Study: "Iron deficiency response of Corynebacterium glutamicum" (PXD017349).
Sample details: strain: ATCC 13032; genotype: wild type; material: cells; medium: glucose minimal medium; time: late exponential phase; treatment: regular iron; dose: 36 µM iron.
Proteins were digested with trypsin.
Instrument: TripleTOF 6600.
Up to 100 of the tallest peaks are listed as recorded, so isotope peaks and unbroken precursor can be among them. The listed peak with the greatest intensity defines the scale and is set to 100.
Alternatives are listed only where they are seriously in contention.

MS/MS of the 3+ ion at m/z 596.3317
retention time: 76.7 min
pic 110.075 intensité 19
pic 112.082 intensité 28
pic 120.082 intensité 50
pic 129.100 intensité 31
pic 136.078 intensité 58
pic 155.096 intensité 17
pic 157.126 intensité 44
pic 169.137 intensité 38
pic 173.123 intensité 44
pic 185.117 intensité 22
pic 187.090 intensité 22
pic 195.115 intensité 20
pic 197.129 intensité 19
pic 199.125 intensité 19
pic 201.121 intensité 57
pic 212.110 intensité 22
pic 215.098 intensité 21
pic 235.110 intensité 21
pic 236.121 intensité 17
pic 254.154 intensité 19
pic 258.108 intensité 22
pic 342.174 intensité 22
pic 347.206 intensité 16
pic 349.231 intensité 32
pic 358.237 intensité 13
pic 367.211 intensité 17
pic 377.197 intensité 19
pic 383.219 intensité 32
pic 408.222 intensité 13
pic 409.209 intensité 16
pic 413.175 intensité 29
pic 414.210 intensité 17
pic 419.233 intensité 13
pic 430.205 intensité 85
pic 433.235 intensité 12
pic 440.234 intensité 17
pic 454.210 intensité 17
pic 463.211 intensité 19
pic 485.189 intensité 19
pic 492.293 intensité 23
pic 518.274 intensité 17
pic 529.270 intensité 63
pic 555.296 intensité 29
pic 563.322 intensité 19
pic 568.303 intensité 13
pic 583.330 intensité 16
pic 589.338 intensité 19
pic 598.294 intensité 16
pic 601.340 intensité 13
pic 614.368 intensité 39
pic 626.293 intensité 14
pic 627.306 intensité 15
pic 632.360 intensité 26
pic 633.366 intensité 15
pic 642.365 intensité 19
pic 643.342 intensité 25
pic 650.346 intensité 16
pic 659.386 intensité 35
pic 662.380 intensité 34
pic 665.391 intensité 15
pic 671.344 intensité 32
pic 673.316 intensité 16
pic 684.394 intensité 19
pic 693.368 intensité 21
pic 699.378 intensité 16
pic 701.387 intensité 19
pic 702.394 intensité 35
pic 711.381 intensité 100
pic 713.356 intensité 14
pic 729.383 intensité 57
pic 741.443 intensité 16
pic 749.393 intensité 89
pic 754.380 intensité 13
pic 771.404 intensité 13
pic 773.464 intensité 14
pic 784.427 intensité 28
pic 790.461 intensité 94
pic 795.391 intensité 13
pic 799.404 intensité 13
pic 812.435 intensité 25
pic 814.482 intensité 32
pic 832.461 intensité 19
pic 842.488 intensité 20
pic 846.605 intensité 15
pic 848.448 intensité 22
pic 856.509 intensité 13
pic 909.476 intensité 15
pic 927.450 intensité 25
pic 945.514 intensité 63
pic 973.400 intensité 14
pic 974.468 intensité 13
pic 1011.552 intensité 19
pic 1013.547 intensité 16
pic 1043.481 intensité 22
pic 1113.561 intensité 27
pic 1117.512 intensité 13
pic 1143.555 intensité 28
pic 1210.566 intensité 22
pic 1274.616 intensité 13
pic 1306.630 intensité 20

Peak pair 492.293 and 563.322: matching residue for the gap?
For a gap of 71.029, the match is alanine (A), with residue mass 71.037.

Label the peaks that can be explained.
* 492.29 = y4
* 563.32 = y5
* 749.39 = y7
* 848.45 = y8
* 945.51 = y9
* 430.21 = b4
* 529.27 = b5
* 642.37 = b6
* 729.38 = b7
* 842.49 = b8
* 413.18 = b4-17
* 711.38 = b7-18
* 814.48 = a8
* 258.11 = int. GEA
* 120.08 = immonium F

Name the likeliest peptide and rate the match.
{"RTGDVLSIPVGEAFLGR": 0.99}